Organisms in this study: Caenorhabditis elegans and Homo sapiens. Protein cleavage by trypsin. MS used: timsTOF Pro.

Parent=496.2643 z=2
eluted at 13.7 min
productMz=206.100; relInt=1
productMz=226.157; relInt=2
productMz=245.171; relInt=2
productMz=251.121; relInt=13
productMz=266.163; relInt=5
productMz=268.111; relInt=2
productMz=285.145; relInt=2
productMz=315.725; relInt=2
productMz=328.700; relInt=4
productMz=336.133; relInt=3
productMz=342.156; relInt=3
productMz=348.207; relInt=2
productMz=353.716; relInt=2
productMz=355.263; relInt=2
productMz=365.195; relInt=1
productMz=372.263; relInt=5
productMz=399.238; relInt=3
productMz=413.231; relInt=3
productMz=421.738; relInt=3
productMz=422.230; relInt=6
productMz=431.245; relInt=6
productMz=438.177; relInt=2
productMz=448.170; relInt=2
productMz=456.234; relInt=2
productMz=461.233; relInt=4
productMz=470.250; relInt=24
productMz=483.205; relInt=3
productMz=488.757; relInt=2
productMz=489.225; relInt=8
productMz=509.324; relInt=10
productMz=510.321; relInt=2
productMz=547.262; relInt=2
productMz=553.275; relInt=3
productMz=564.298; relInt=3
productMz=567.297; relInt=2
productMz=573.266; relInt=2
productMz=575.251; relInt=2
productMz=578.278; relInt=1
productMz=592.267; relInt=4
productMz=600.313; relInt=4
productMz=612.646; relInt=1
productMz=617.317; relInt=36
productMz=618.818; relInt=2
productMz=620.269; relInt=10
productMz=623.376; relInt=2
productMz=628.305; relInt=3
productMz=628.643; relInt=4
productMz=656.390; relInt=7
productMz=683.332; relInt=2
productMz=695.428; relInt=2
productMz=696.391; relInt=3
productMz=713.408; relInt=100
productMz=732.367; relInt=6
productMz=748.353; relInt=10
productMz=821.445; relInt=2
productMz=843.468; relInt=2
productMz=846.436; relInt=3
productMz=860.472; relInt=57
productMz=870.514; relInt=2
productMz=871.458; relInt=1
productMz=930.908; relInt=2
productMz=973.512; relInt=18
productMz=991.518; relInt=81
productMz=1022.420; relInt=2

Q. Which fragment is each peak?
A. 372.263 (y3 +KPK), 509.324 (y4 +H), 656.390 (y5 +F), 328.700 (y5(2+)), 713.408 (y6 +G), 860.472 (y7 +F), 336.133 (b3 +MFG), 483.205 (b4 +F), 620.269 (b5 +H), 748.353 (b6 +K), 226.157 (y2-18), 696.391 (y6-17), 843.468 (y7-17), 422.230 (y7-17(2+)), 251.121 (a2), 592.267 (a5), 991.518 (precursor), 266.163 (internal HK), 342.156 (internal GFH), 413.231 (internal FHK), 470.250 (internal GFHK), 489.225 (internal FGFH)

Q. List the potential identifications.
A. {"MFGFHKPK": "99%"}

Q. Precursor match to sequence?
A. Using the theoretical m/z of 496.2627, one obtains an error of +3.1 ppm.

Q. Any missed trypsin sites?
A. Zero missed sites.

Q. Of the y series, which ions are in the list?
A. y3, y4, y5, y6 and y7.

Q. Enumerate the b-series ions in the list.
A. b3, b4, b5 and b6.